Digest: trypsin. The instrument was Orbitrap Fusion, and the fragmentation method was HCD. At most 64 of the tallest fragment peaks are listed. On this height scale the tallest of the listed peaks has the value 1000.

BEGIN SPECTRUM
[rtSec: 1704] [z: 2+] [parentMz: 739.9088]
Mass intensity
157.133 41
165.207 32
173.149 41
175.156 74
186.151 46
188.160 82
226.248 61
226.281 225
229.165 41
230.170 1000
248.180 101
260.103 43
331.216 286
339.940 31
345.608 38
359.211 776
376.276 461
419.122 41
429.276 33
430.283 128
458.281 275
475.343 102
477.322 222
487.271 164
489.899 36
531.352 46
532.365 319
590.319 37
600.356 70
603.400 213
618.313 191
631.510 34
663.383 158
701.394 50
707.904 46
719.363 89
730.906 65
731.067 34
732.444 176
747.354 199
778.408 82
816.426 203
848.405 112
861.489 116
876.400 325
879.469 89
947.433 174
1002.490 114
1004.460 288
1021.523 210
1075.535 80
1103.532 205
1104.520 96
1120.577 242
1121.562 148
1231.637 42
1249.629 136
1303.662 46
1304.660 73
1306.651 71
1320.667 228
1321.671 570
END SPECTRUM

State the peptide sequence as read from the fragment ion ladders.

The uncharged mass of the precursor at m/z 739.9088 (2+) is 1477.803 Da.

y fragments, read from the C-terminus, starting with one water and one proton (19.018):
y1 376.276: +357.258 = K(+229.16)
y2 477.322: +101.046 = T
y 663.383: +186.061 = a gap (could be W, or A + D, or E + G, in either order)
y 778.408: +115.025 = D
y 879.469: +101.061 = T
MH+ minus the last y ion: 599.34 = an unassigned stretch

b series, read from the N-terminus, beginning at a proton (1.007):
b1 359.211: +358.204 = E with the terminal +229.16
b2 487.271: +128.060 = Q
b3 600.356: +113.085 = L/I
b4 701.394: +101.038 = T
b5 816.426: +115.032 = D
b 1002.490: +186.064 = a gap (could be W, or A + D, or E + G, in either order)
b 1103.532: +101.042 = T
Step from the final b ion to the whole peptide (MH+ - H2O): 357.27 = K(+229.16)

Reading, N- to C-terminus: [+229.1629]-EQLTD[186.064 Da]TK[+229.1629] (unresolved stretches are given as masses). L = Leu or Ile.

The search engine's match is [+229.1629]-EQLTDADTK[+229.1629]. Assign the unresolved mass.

186.064 = AD (calculated 186.064)
The whole peptide comes to 1477.803 Da, against 1477.803 measured.

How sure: 99%
Annotation:
230.170  tag ion
359.211  b1
376.276  y1
331.216  a1
477.322  y2
1103.532  b8
816.426  b5
487.271  b2
663.383  y4
1002.490  b7
879.469  y6
778.408  y5
600.356  b3
730.906  precursor-18(2+)
701.394  b4